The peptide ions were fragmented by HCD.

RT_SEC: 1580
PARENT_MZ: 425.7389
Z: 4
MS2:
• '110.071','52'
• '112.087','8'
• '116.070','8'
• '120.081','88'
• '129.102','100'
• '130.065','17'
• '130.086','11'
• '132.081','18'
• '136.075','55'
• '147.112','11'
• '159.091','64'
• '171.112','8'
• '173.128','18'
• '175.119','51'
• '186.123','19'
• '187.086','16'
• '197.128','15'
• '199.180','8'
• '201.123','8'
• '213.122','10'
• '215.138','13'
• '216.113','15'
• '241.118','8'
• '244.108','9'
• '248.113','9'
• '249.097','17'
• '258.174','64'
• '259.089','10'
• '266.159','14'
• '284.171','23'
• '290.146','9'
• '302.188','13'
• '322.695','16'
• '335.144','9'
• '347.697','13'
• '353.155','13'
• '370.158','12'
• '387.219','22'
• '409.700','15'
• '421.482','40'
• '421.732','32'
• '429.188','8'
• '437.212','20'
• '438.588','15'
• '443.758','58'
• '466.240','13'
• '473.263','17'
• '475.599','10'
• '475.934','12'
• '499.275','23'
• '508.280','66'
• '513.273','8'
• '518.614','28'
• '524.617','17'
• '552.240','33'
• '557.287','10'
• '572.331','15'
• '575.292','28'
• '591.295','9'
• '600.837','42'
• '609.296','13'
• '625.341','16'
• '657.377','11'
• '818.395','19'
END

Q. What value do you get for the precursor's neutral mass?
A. Computed: 1698.926 Da. Method: (m/z − 1.00728) × 4.

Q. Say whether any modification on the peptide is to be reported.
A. No, none.

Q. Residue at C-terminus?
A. That is arginine (R).

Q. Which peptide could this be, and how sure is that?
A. KEEIGKELEELRAR, 99%

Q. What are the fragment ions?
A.
| m/z | ion |
|---|---|
| 112.087 | imm(R-NH3) |
| 175.119 | y1 |
| 241.118 | b2-NH3 |
| 258.174 | y4²⁺ |
| 322.695 | y5²⁺ |
| 370.158 | b3-NH3 |
| 387.219 | y6²⁺ |
| 421.482 | parent-NH3⁴⁺ |
| 421.732 | parent-NH3⁴⁺ M+1 |
| 438.588 | y11³⁺ |
| 443.758 | y7²⁺ |
| 499.275 | y8-H2O²⁺ |
| 508.280 | y8²⁺ |
| 524.617 | y13³⁺ |
| 557.287 | b5 |
| 572.331 | y9²⁺ |
| 600.837 | y10²⁺ |
| 657.377 | y11²⁺ |

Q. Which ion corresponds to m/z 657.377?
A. Assignment for m/z 657.377: y11²⁺, i.e. the last 11 residues (IGKELEELRAR), charge 2+.